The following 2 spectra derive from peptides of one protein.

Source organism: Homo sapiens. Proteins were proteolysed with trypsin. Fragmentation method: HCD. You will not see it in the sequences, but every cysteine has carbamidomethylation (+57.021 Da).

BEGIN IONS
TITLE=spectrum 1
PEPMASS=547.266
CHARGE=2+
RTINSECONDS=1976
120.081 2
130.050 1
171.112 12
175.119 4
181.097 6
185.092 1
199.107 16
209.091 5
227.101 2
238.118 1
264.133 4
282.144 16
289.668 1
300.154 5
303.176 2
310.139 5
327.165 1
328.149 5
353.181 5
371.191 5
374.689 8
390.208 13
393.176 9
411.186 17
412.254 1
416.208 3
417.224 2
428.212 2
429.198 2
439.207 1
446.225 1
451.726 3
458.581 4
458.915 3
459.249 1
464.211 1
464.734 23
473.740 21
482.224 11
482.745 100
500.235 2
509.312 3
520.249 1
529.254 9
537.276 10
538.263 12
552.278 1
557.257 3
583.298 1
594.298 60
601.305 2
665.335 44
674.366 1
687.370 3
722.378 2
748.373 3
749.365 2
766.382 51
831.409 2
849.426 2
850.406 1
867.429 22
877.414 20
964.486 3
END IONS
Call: (ac)-SPTTAGFSQR [99%]
Fragment ions: 120.081 is imm(F) | 130.050 is b1 | 175.119 is y1 | 199.107 is a2 | 209.091 is b2-H2O | 227.101 is b2 | 300.154 is a3 | 303.176 is y2 | 310.139 is b3-H2O | 328.149 is b3 | 371.191 is internal-PTTA | 374.689 is y7-H2O++ | 390.208 is y3 | 411.186 is b4-H2O | 428.212 is internal-PTTAG | 429.198 is b4 | 473.740 is y9-H2O++ | 482.224 is b5-H2O | 482.745 is y9++ | 500.235 is b5 | 520.249 is y4-NH3 | 537.276 is y4 | 538.263 is p-H2O++ | 557.257 is b6 | 594.298 is y5 | 665.335 is y6 | 748.373 is y7-H2O | 766.382 is y7 | 849.426 is y8-H2O | 850.406 is y8-NH3 | 867.429 is y8 | 964.486 is y9

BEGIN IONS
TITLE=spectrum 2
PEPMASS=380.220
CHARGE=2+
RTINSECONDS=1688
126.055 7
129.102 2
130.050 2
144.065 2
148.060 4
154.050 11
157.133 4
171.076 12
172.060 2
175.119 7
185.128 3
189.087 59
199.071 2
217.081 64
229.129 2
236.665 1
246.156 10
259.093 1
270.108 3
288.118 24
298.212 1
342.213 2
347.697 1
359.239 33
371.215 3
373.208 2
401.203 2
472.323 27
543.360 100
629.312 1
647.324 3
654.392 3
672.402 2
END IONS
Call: SEAIIAR [99%]
Fragment ions: 157.133 is internal-AI-CO | 175.119 is y1 | 185.128 is internal-AI | 189.087 is a2 | 199.071 is b2-H2O | 217.081 is b2 | 229.129 is y2-NH3 | 236.665 is y4++ | 246.156 is y2 | 270.108 is b3-H2O | 288.118 is b3 | 298.212 is internal-AII | 342.213 is y3-NH3 | 359.239 is y3 | 371.215 is p-H2O++ | 373.208 is a4 | 401.203 is b4 | 472.323 is y4 | 543.360 is y5 | 654.392 is y6-H2O | 672.402 is y6

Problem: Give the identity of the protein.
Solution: C-Jun-amino-terminal kinase-interacting protein 3 (MAPK8IP3, Q9UPT6).

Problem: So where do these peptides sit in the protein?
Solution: SEAIIAR (488-494), SPTTAGFSQR (602-611).

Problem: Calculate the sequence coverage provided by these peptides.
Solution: 17 of 1336 residues; coverage 1%.